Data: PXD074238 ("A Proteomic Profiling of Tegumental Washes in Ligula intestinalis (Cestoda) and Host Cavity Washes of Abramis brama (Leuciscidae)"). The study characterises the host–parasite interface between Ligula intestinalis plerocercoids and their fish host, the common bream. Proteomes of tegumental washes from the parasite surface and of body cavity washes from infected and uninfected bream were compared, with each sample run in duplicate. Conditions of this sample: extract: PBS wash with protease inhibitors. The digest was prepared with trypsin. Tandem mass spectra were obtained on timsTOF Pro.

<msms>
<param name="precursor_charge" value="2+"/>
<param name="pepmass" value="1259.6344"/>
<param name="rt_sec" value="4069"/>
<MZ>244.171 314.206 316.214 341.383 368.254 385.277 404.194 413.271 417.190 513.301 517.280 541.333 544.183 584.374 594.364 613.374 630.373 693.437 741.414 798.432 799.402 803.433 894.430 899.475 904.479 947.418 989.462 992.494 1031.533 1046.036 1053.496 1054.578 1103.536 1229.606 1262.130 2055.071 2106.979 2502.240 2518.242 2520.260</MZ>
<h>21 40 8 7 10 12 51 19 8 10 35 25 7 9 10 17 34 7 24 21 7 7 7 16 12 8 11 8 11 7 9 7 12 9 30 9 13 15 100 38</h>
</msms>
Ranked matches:
* SLLVQAEGTE[Methyl]KTETNSWLLC[Carbamidomethyl]PK 0.20
* SLLVQAEGTEKTE[Methyl]TNSWLLC[Carbamidomethyl]PK 0.10
* SLLVQAEGTEK[Methyl]TETNSWLLC[Carbamidomethyl]PK 0.05
Localization is not certain.
Measured neutral mass: 2517.254 Da
Assignments, taking the likeliest candidate: b3 at 314.206, a4 at 385.277, y3 at 404.194, b4 at 413.271, y4 at 517.280, b5 at 541.333, b6-H2O at 594.364, y5 at 630.373, b7 at 741.414, b8 at 798.432, y6-NH3 at 799.402, b9 at 899.475, b18-H2O²⁺ at 992.494, y18²⁺ at 1053.496, y10-H2O at 1229.606